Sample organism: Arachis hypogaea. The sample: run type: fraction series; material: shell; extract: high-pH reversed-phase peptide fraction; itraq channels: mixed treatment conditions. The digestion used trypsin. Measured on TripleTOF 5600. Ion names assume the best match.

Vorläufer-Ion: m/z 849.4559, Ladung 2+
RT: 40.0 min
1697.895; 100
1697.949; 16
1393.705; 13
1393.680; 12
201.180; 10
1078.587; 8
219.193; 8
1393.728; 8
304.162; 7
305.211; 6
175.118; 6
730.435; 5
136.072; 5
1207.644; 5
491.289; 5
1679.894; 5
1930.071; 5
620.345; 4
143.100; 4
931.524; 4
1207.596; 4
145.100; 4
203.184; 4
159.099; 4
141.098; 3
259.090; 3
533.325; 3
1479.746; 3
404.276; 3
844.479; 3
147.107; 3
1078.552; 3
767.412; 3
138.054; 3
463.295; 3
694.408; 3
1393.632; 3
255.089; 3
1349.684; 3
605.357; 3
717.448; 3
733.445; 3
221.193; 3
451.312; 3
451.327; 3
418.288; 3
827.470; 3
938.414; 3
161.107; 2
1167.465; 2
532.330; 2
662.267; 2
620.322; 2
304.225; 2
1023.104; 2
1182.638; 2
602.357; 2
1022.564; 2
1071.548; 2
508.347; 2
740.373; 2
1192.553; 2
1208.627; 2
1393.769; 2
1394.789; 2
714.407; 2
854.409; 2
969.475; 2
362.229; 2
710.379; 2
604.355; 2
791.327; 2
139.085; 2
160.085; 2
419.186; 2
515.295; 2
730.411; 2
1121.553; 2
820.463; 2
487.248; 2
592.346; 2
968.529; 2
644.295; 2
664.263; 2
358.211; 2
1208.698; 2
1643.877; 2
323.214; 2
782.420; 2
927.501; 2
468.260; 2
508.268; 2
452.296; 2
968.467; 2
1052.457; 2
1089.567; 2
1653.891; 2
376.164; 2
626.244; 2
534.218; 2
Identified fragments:
175.12: y1 +R
532.33: y4 +PFI
730.44: y6 +PT
844.48: y7 +N
1078.55: y9 +FS
1207.60: y10 +E
491.29: b1 +(itraq8)-W
620.35: b2 +E
767.41: b3 +F
968.47: b5 +SN
515.30: y4-17
1393.68: b9-17
463.30: a1
592.35: a2
1697.90: precursor
Interpretation: (itraq8)-WEFSNPTPFIR (90%)
Mods: an iTRAQ 8-plex tag on the N-terminus
Mass error: +5.4 ppm
Bond coverage: 7 of 10
Precursor neutral mass: 1696.897 Da
Order not shown by the fragments: P6-T7, P8-I10